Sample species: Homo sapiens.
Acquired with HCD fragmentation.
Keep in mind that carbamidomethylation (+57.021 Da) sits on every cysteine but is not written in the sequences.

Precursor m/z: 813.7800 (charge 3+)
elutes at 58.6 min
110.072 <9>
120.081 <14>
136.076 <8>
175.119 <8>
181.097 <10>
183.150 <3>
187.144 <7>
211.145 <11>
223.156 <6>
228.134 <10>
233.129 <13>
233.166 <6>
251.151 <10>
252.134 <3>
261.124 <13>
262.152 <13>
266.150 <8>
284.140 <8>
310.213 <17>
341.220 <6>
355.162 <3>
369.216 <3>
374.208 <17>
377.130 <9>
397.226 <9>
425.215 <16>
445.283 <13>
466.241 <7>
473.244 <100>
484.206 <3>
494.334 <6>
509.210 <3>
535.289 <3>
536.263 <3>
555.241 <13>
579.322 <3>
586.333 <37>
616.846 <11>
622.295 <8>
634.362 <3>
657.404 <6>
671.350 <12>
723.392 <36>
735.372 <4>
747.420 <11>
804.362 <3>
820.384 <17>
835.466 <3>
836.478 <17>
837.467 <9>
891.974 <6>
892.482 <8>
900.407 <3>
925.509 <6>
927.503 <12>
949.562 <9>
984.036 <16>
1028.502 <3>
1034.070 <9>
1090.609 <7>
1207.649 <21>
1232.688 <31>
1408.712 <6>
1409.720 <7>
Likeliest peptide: YPLVIAGEHNIPWLLHLPGSGR
Estimated confidence: 90%
Modifications: none
Molecular formula: C115H175N31O28
Mass error: -1.7 ppm
Intensity explained: 65%
Cleavages seen: 10 of 21
Organism: Homo sapiens
Order not fixed by the main ion series: Y1-P2, V4-A6, G7-I11, P12-W13, P18-G21
Explained peaks:
ion	m/z
y1	175.119
y5	473.244
y6	586.333
y7	723.392
y8	836.478
y9	949.562
y11	1232.688
y11 2+	616.846
y16 2+	891.974
b2	261.124
b3	374.208
b6	657.404
b11	1207.649
b16 2+	927.503
b17 2+	984.036
a2	233.129
internal-PL-CO	183.150
internal-PL	211.145
internal-LH-CO	223.156
internal-NI	228.134
internal-LH	251.151
internal-PW	284.140
internal-PLV	310.213
internal-VIAG	341.220
internal-IPW	397.226
internal-PLVIA	494.334
Imm-H	110.072
Imm-Y	136.076
y16 2+ iso1	892.482